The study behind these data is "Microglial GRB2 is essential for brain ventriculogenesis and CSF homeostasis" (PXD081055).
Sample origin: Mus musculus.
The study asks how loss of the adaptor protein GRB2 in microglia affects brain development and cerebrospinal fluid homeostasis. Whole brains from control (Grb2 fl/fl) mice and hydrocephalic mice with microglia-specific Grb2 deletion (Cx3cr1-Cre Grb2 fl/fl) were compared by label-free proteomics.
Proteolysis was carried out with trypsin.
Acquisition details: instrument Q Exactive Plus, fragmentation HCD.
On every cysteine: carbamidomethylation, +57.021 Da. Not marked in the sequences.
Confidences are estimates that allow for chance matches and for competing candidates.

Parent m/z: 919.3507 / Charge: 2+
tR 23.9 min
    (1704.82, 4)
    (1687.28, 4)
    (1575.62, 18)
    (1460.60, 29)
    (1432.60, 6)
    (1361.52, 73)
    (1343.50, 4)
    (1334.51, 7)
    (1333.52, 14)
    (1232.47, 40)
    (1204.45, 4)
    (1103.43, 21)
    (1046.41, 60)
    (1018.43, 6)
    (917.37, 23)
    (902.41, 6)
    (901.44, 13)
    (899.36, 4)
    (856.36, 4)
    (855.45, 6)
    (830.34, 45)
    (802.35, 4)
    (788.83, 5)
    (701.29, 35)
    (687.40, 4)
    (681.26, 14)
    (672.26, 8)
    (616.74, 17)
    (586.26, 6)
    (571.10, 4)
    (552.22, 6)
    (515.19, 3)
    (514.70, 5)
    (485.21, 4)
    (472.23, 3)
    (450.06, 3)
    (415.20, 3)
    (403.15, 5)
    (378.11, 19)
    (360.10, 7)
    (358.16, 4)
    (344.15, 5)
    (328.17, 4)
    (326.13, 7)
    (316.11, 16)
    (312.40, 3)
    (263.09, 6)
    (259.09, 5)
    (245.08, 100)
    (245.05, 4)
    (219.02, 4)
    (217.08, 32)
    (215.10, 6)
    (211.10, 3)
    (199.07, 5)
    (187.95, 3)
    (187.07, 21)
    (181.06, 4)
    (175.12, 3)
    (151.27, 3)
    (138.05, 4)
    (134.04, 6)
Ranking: {"RGGGSGGGDESEGEEVDED": "very high, 99%"}
Chemical formula: C68H104N22O38
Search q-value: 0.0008
Residues the ladder does not order: R1-G4, S5-G6
Ions assigned:
    (1704.82, 4) ?
    (1687.28, 4) ?
    (1575.62, 18) b17
    (1460.60, 29) b16
    (1432.60, 6) ?
    (1361.52, 73) b15
    (1343.50, 4) b15-H2O
    (1334.51, 7) ?
    (1333.52, 14) a15
    (1232.47, 40) b14
    (1204.45, 4) ?
    (1103.43, 21) b13
    (1046.41, 60) b12
    (1018.43, 6) ?
    (917.37, 23) b11
    (902.41, 6) ?
    (901.44, 13) ?
    (899.36, 4) b11-H2O
    (856.36, 4) ?
    (855.45, 6) ?
    (830.34, 45) b10
    (802.35, 4) ?
    (788.83, 5) ?
    (701.29, 35) b9
    (687.40, 4) ?
    (681.26, 14) b15++
    (672.26, 8) b15-H2O++
    (616.74, 17) b14++
    (586.26, 6) b8
    (571.10, 4) ?
    (552.22, 6) b13++
    (515.19, 3) ?
    (514.70, 5) b12-H2O++
    (485.21, 4) ?
    (472.23, 3) b6
    (450.06, 3) ?
    (415.20, 3) ?
    (403.15, 5) ESEG internal
    (378.11, 19) y3
    (360.10, 7) y3-H2O
    (358.16, 4) EEV internal
    (344.15, 5) EVD internal
    (328.17, 4) b4
    (326.13, 7) EVD-H2O internal
    (316.11, 16) EGE internal
    (312.40, 3) ?
    (263.09, 6) y2
    (259.09, 5) EE internal
    (245.08, 100) y2-H2O
    (245.05, 4) ?
    (219.02, 4) ?
    (217.08, 32) ES internal
    (215.10, 6) VD internal
    (211.10, 3) ?
    (199.07, 5) ES-H2O internal
    (187.95, 3) ?
    (187.07, 21) EG internal
    (181.06, 4) ?
    (175.12, 3) ?
    (151.27, 3) ?
    (138.05, 4) ?
    (134.04, 6) y1